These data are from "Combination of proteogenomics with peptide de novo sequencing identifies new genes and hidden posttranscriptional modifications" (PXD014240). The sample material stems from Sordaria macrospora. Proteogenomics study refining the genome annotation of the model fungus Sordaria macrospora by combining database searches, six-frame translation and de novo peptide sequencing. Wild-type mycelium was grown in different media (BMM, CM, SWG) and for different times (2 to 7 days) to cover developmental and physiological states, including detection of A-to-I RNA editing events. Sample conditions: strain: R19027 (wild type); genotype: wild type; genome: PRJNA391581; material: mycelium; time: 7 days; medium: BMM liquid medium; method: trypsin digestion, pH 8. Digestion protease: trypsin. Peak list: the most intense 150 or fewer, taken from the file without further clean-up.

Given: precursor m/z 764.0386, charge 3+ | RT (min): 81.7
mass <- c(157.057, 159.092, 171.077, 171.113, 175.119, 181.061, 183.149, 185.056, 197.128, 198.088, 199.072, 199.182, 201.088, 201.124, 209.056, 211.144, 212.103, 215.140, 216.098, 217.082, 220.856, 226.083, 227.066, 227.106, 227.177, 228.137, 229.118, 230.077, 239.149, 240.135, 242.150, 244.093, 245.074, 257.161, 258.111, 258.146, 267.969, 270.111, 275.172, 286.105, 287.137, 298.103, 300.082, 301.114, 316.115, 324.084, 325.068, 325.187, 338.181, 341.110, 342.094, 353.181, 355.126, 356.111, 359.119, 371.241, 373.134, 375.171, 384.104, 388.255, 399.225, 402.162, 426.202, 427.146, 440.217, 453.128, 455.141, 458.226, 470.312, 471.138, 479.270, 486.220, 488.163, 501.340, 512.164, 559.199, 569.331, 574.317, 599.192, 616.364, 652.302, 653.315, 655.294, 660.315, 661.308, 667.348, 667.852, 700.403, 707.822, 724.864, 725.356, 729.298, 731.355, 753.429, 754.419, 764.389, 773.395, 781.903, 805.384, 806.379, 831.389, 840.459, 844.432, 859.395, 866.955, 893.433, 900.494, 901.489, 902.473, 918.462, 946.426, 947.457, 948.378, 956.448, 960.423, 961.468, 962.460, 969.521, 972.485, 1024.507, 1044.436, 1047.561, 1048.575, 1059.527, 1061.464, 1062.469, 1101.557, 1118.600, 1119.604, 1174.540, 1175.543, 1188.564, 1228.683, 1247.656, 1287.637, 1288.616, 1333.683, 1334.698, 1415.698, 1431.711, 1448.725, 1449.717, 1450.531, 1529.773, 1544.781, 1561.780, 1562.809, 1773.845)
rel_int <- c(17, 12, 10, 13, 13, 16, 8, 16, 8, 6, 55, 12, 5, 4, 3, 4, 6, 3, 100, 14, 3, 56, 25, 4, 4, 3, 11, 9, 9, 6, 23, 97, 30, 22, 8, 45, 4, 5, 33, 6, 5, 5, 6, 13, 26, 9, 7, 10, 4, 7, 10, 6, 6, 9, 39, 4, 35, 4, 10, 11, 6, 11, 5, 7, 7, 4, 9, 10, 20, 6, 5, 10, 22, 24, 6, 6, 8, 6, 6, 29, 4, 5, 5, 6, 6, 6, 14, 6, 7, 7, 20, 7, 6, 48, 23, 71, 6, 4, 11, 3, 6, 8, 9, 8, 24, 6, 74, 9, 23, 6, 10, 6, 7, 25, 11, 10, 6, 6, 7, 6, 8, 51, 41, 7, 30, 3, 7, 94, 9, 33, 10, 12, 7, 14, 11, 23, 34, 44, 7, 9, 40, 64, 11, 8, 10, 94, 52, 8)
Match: NEDEAGILN[Deamidated]SQAFFHDLIQK
ID confidence: likely, 65%
Next best: NEDEAGILNSQ[Deamidated]AFFHDLIQK (long shot, 30%)
Species: Sordaria macrospora
Neutral mass: 2289.094 Da
Ion assignments, assuming the first: y2 = 275.172, y3 = 388.255, y4 = 501.340, y5 = 616.364, y6 = 753.429, y7 = 900.494, y8 = 1047.561, y9 = 1118.600, y11 = 1333.683, y11²⁺ = 667.348, y12 = 1448.725, y12²⁺ = 724.864, y13 = 1561.780, b2 = 244.093, b3 = 359.119, b4 = 488.163, b5 = 559.199, b7 = 729.298, b10 = 1044.436, y2-H2O = 257.161, y2-NH3 = 258.146, y9-NH3 = 1101.557, y12-NH3 = 1431.711, y13-NH3 = 1544.781, b2-H2O = 226.083, b2-NH3 = 227.066, b3-H2O = 341.110, b3-NH3 = 342.094, b4-NH3 = 471.138, b6-NH3 = 599.192, a2 = 216.098, internal GI = 171.113, internal IL-CO = 199.182, internal EA = 201.088, internal LN[Deamidated]-CO = 201.124, internal IL = 227.177, internal LN[Deamidated] = 229.118, internal IQ = 242.150, internal SQA = 287.137, internal DEA-H2O = 298.103, internal DEA = 316.115, internal DEAG = 373.134, internal GILN[Deamidated] = 399.225, internal N[Deamidated]SQA = 402.162, y7 13C = 901.489, y9 13C = 1119.604, y11 13C = 1334.698, y12 13C = 1449.717